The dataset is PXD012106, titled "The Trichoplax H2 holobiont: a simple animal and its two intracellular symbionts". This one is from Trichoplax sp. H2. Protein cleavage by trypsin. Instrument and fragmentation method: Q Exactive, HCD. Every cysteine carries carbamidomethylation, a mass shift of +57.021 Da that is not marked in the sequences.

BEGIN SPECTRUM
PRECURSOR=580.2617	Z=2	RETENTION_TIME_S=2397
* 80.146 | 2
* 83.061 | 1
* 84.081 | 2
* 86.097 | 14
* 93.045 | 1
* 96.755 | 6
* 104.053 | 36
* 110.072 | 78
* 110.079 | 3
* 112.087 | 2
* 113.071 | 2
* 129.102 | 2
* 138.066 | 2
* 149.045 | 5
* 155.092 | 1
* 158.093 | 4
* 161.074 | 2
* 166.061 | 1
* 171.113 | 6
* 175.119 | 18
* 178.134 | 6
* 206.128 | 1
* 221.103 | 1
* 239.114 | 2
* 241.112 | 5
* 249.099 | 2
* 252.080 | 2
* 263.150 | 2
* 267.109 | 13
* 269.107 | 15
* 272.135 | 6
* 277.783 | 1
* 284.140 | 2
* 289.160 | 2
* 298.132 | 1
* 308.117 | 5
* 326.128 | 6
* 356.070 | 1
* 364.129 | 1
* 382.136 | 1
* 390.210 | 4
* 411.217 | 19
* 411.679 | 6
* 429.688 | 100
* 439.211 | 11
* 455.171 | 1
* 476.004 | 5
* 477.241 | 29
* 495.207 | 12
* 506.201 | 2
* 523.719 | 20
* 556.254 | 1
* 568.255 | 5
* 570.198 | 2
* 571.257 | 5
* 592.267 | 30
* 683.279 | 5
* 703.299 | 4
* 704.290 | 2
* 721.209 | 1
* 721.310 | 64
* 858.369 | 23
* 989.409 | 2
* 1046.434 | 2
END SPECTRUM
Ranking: {"LGMHEDSTNR": "99%"}
Modified residues: none | Formula: C45H74N16O18S | Monoisotopic mass: 1158.5088 Da | Matched intensity: 89% | Bond coverage: 9 of 9 | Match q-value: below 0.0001 | Observed mass: 1158.509 Da
Fragment annotation: 175.119 = y1+, 289.160 = y2+, 390.210 = y3+, 477.241 = y4+, 592.267 = y5+, 721.310 = y6+, 858.369 = y7+, 429.688 = y7++, 989.409 = y8+, 495.207 = y8++, 1046.434 = y9+, 523.719 = y9++, 171.113 = b2+, 439.211 = b4+, 568.255 = b5+, 683.279 = b6+, 158.093 = y1-NH3+, 272.135 = y2-NH3+, 703.299 = y6-H2O+, 704.290 = y6-NH3+, 284.140 = b3-H2O+, 411.217 = a4+, 571.257 = precursor-H2O++, 239.114 = int. HE-CO, 241.112 = int. MH-CO, 249.099 = int. HE-H2O, 267.109 = int. HE, 269.107 = int. MH, 326.128 = int. GMH, 382.136 = int. HED, 455.171 = int. GMHE, 86.097 = imm(L/I), 104.053 = imm(M), 110.072 = imm(H), 112.087 = imm(R-NH3)